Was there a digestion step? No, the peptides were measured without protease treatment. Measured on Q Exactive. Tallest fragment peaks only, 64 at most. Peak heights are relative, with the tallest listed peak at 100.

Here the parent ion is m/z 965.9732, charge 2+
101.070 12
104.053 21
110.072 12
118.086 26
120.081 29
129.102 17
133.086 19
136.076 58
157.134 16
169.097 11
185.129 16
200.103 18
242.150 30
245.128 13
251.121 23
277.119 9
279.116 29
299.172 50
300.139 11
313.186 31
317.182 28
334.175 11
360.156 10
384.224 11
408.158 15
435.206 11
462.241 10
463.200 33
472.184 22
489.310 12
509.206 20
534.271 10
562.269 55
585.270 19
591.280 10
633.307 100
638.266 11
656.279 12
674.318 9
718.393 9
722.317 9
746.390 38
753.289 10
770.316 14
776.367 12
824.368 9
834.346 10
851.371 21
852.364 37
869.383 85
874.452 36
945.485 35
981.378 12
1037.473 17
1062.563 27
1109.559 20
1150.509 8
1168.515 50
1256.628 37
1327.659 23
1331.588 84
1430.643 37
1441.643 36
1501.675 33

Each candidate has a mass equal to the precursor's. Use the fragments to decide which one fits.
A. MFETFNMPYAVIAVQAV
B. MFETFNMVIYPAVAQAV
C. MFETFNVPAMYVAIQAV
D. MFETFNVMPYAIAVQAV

C, peptide MFETFNVPAMYVAIQAV.

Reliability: near certain, 99%
Fragment annotation: [(118.086, "y1 +V"), (317.182, "y3 +QA"), (1062.563, "y10"), (279.116, "b2 +MF"), (408.158, "b3 +E"), (509.206, "b4 +T"), (656.279, "b5 +F"), (770.316, "b6 +N"), (869.383, "b7 +V"), (1037.473, "b9 +PA"), (1168.515, "b10 +M"), (1331.588, "b11 +Y"), (1430.643, "b12 +V"), (1501.675, "b13 +A"), (299.172, "y3-18"), (638.266, "b5-18"), (753.289, "b6-17"), (851.371, "b7-18"), (852.364, "b7-17"), (1150.509, "b10-18"), (251.121, "a2"), (157.134, "internal AI-28"), (169.097, "internal PA"), (185.129, "internal AI"), (200.103, "internal QA"), (242.150, "internal IQ"), (277.119, "internal FE"), (300.139, "internal PAM"), (313.186, "internal AIQ"), (334.175, "internal YVA"), (384.224, "internal AIQA"), (463.200, "internal PAMY"), (562.269, "internal PAMYV"), (633.307, "internal PAMYVA"), (101.070, "immonium Q"), (104.053, "immonium M"), (120.081, "immonium F"), (136.076, "immonium Y")]